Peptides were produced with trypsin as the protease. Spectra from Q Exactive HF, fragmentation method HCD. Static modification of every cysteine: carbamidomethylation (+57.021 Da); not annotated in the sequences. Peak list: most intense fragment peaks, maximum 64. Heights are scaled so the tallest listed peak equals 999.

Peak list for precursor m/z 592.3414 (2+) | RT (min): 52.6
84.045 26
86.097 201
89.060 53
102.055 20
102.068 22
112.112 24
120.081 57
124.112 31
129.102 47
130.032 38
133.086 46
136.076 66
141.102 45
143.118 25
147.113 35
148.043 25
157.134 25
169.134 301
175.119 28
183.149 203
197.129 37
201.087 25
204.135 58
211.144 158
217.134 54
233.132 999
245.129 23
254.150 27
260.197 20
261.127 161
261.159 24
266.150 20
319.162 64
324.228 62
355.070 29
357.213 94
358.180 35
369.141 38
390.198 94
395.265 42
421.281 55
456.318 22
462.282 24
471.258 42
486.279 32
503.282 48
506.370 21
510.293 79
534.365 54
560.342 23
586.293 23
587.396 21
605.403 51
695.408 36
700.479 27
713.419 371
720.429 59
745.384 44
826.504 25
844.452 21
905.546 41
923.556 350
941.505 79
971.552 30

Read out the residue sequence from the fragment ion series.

The uncharged mass of the precursor at m/z 592.3414 (2+) is 1182.668 Da.

y ladder (C-terminus first), start = water + proton (19.018):
y1 147.113: +128.095 = K
y2 204.135: +57.022 = G
y3 319.162: +115.027 = perhaps D
y4 390.198: +71.036 = A
y5 503.282: +113.084 = L/I
y7 713.419: +210.137 = a gap that may be L/I + P (this step gives no order)
y8 826.504: +113.085 = L/I
y9 923.556: +97.052 = P
Delta (MH+ - last y): 260.12 = a gap that may be L/I + M(+15.99), or P + Y (this step gives no order)

The b-ion series, read from the N-terminus, with a start of 1.007 (one proton):
b2 261.127: +260.120 = a gap that may be L/I + M(+15.99), or P + Y (this step gives no order)
b3 358.180: +97.053 = P

So far the sequence reads <260.120>PL<210.137>LA<115.027>GK, with masses in place of the unread parts. Read L as L or I.

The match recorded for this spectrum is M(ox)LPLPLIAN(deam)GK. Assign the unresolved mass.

260.120 = M(ox)L (calculated 260.119)
210.137 = PL (calculated 210.137)
115.027 = N(deam) (calculated 115.027)
Calculated mass 1182.668 Da; observed 1182.668 Da.

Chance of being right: 99%
Peak labels:
233.132: a2
713.419: y7
923.556: y9
183.149: internal LP-CO
86.097: immonium L/I
261.127: b2
211.144: internal LP
357.213: y7++
390.198: y4
510.293: internal PLIAN(deam)
319.162: y3
324.228: internal LPL
204.135: y2
421.281: internal LPLP
534.365: internal PLPLI
605.403: internal PLPLIA
503.282: y5
129.102: y1-H2O
395.265: internal PLIA
197.129: b2-CH4SO
147.113: y1
358.180: b3
826.504: y8
462.282: y9++
560.342: p-CH4SO++